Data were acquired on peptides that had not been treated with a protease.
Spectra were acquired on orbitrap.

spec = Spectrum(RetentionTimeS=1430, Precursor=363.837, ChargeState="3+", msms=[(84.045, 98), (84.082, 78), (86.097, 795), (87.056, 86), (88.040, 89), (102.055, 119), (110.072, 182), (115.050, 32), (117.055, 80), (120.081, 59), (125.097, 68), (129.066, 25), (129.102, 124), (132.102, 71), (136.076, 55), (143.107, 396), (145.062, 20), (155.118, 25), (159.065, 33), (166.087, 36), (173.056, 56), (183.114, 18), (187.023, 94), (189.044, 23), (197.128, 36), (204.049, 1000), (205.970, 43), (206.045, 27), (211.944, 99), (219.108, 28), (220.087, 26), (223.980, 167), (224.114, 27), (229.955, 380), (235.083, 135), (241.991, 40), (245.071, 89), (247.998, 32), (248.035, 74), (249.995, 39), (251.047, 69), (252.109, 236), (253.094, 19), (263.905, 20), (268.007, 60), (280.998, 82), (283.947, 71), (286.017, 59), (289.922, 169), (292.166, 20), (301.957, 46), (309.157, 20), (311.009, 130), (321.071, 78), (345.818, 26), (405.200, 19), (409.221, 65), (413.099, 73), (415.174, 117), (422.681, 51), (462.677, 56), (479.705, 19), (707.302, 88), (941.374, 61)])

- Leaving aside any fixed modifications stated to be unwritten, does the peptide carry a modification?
  No.

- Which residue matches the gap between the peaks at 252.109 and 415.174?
  Observed 163.065, residue mass 163.063, matched to tyrosine (Y).

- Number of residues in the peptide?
  Peptide length = 9 residues.

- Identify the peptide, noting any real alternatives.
  NHYKGDENI [0.95]

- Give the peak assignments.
  132.102: y1
252.109: b2
415.174: b3
422.681: b7^2+
479.705: b8^2+
235.083: b2-NH3
941.374: b8-NH3
87.056: a1
224.114: a2
84.045: imm. E-H2O
84.082: imm. K-NH3
86.097: imm. L/I
88.040: imm. D
102.055: imm. E
110.072: imm. H
136.076: imm. Y

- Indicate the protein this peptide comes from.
  Chromodomain-helicase-DNA-binding protein 7 (CHD7, Q9P2D1), residues 1652 to 1660.